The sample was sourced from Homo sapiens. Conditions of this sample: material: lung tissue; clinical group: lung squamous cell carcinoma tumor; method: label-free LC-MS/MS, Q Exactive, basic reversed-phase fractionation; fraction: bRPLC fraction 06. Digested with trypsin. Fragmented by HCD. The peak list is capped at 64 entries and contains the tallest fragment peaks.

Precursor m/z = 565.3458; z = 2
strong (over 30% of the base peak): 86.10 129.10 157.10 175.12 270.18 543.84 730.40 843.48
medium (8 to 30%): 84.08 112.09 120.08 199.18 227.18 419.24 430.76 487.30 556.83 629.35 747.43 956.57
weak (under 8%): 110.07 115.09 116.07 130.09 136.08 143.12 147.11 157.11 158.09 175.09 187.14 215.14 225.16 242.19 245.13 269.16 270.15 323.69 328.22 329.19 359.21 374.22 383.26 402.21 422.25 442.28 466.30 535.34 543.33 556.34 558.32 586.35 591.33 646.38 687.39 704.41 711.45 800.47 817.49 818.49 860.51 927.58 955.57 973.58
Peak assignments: [(175.12, "y1 +R"), (419.24, "y3 +PF"), (646.38, "y5 +AR"), (323.69, "y5++"), (747.43, "y6 +T"), (374.22, "y6++"), (860.51, "y7 +L"), (430.76, "y7++"), (487.30, "y8++ +I"), (157.10, "b1 +[+43.0058]-I"), (270.18, "b2 +I"), (383.26, "b3 +L"), (711.45, "b6 +TAR"), (955.57, "b8 +PF"), (157.11, "y1-H2O"), (158.09, "y1-NH3"), (402.21, "y3-NH3"), (558.32, "y4-NH3"), (629.35, "y5-NH3"), (730.40, "y6-NH3"), (843.48, "y7-NH3"), (422.25, "y7-NH3++"), (956.57, "y8-NH3"), (466.30, "b4-H2O"), (129.10, "a1"), (242.19, "a2"), (927.58, "a8"), (556.34, "parent-H2O++"), (556.83, "parent-NH3++"), (187.14, "internal LT-CO"), (199.18, "internal IL-CO"), (215.14, "internal LT"), (227.18, "internal IL"), (245.13, "internal PF"), (328.22, "internal ILT"), (329.19, "internal TAR"), (442.28, "internal LTAR"), (86.10, "imm. L/I"), (112.09, "imm. R-NH3"), (120.08, "imm. F")]
Likeliest peptide: [+43.0058]-IILTARPFR (99%)
Chemical formula: C52H88N16O12
Calculated monoisotopic mass: 1128.6768 Da
Precursor mass error: +0.3 ppm
Explained intensity: 81%
Protein match: Neutral alpha-glucosidase AB (GANAB, Q14697)
Location: 149-157
Species: Homo sapiens
Precursor neutral mass: 1128.677 Da